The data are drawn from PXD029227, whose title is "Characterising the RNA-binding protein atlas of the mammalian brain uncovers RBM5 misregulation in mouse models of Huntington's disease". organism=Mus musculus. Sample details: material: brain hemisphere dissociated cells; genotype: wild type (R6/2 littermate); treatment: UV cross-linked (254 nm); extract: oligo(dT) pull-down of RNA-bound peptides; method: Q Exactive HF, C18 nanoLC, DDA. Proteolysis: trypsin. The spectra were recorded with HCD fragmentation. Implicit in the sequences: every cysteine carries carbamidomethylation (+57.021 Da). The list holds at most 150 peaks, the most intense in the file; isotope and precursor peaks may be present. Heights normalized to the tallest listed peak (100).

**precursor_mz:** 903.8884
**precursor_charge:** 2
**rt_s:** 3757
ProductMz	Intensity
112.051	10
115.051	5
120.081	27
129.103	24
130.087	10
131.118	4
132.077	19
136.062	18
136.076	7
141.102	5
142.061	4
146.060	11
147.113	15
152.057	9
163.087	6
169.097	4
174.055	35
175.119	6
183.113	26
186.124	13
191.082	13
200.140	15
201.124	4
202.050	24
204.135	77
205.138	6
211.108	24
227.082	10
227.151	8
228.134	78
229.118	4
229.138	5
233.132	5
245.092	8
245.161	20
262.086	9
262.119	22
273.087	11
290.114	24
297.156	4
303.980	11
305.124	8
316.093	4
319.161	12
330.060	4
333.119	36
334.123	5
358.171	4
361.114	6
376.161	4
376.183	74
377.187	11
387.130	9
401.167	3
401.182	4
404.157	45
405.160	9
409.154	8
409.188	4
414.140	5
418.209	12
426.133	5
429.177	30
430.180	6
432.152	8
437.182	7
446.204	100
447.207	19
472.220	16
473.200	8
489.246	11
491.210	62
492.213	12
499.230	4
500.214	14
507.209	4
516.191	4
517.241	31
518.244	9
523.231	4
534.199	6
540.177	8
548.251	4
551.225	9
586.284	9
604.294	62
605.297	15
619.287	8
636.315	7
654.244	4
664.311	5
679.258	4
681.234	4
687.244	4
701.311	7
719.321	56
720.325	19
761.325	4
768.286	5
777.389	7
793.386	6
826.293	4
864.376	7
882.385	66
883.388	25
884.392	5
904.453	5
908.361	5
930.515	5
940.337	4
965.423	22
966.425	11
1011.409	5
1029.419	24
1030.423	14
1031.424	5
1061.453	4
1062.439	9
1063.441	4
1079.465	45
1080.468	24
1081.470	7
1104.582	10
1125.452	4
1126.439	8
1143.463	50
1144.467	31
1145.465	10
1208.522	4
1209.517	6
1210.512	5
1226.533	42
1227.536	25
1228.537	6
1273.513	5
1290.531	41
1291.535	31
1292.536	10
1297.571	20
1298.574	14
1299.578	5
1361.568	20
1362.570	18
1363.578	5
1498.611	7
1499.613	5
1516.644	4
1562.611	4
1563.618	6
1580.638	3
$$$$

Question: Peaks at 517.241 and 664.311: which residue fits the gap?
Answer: Gap of 147.070 observed, consistent with residue mass 147.068 for phenylalanine (F).

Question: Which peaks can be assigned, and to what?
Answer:
- 147.113: y1 +K
- 204.135: y2 +G
- 319.161: y3 +D
- 376.183: y4 +G
- 491.210: y5 +D
- 604.294: y6 +L
- 719.321: y7 +D
- 882.385: y8 +Y
- 1029.419: y9 +M(+15.99)
- 1143.463: y10 +N
- 1290.531: y11 +F
- 1361.568: y12 +A
- 228.134: b2 +LN
- 446.204: b3 +W(+31.99)
- 517.241: b4 +A
- 664.311: b5 +F
- 129.103: y1-18
- 130.087: y1-17
- 186.124: y2-18
- 358.171: y4-18
- 473.200: y5-18
- 586.284: y6-18
- 701.311: y7-18
- 864.376: y8-18
- 965.423: y9-64
- 1011.409: y9-18
- 1079.465: y10-64
- 1125.452: y10-18
- 1126.439: y10-17
- 1226.533: y11-64
- 1273.513: y11-17
- 1297.571: y12-64
- 1562.611: y13-17
- 211.108: b2-17
- 429.177: b3-17
- 499.230: b4-18
- 500.214: b4-17
- 761.325: b6-17
- 908.361: b7-17
- 200.140: a2
- 418.209: a3
- 489.246: a4
- 636.315: a5
- 201.124: int. DL-28
- 229.118: int. DL
- 262.086: int. NM(+15.99)
- 262.119: int. FN
- 290.114: int. W(+31.99)A
- 305.124: int. NW(+31.99)-28
- 333.119: int. NW(+31.99)
- 401.167: int. DLDG
- 404.157: int. NW(+31.99)A
- 409.154: int. FNM(+15.99)
- 426.133: int. M(+15.99)YD
- 437.182: int. W(+31.99)AF
- 507.209: int. YDLD
- 540.177: int. NM(+15.99)YD
- 551.225: int. NW(+31.99)AF
- 120.081: F immonium
- 136.076: Y immonium
- 205.138: y2 iso1
- 229.138: b2 iso1
- 334.123: int. NW(+31.99) iso1
- 377.187: y4 iso1
- 405.160: int. NW(+31.99)A iso1
- 430.180: b3-17 iso1
- 447.207: b3 iso1
- 492.213: y5 iso1
- 518.244: b4 iso1
- 605.297: y6 iso1
- 720.325: y7 iso1
- 883.388: y8 iso1
- 884.392: y8 iso2
- 966.425: y9-64 iso1
- 1030.423: y9 iso1
- 1031.424: y9 iso2
- 1080.468: y10-64 iso1
- 1081.470: y10-64 iso2
- 1144.467: y10 iso1
- 1145.465: y10 iso2
- 1227.536: y11-64 iso1
- 1228.537: y11-64 iso2
- 1291.535: y11 iso1
- 1292.536: y11 iso2
- 1298.574: y12-64 iso1
- 1299.578: y12-64 iso2
- 1362.570: y12 iso1
- 1363.578: y12 iso2
- 1563.618: y13-17 iso1

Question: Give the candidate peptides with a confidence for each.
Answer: LNW(+31.99)AFNM(+15.99)YDLDGDGK
Estimated confidence: 90%

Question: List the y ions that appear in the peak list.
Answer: y1, y2, y3, y4, y5, y6, y7, y8, y9, y10, y11 and y12.

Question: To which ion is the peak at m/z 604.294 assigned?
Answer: The peak at m/z 604.294 is y6: the last 6 residues (LDGDGK), charge 1+.